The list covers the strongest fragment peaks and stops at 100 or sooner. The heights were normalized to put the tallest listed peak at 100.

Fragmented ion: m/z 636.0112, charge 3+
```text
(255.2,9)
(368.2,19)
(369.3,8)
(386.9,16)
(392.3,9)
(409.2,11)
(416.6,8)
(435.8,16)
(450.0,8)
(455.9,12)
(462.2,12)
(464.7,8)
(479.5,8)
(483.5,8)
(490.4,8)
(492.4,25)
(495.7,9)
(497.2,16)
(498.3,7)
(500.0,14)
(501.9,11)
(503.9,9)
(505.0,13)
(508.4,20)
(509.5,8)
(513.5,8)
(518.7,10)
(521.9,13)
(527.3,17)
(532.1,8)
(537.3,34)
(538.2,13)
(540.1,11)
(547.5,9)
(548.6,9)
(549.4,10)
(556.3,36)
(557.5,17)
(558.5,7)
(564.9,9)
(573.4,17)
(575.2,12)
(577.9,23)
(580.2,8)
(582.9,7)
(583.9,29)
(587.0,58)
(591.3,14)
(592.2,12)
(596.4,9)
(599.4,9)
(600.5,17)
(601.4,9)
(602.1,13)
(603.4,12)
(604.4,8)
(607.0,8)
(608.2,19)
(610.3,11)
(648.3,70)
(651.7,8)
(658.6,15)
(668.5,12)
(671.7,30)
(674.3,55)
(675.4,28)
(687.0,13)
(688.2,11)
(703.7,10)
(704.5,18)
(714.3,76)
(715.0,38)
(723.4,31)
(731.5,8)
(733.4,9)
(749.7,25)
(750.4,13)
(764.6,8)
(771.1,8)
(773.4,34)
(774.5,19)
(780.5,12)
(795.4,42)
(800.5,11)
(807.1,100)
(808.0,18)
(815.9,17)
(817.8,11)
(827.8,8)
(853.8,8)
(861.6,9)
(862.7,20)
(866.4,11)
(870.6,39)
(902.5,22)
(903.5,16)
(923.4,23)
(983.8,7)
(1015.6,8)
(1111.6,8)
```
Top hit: LRSPGVLFLQFGEE(cam)TR
Confidence in the match: 45%
Could also be: LRSPGVLFLQFGE(cam)ETR, 30%; other, 25%
The site of the modification is ambiguous.
Annotated peaks for the first candidate: 807.1 b14-18^2+; 648.3 y5; 795.4 y6; 870.6 b8; 556.3 b10^2+; 723.4 b7 or b13^2+; 492.4 b9^2+; 923.4 y7; 815.9 b14^2+; 435.8 b8^2+; 658.6 b12^2+; 591.3 y4; 462.2 y3; 610.3 b6; 866.4 b15^2+; 518.7 y8^2+; 1111.6 b10; 983.8 b9

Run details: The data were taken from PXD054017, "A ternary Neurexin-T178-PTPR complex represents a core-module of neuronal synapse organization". Species listed for the study: Mus musculus and Rattus norvegicus. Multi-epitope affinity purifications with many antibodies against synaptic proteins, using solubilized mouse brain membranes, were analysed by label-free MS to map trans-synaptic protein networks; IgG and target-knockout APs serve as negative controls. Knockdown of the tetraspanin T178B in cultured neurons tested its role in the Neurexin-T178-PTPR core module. Conditions of this sample: material: brain membrane fraction; treatment: affinity purification with anti-RTN4R; method: Orbitrap Elite, CID top10. The digestion used trypsin. MS2 resolution: low (0.5 m/z tolerance).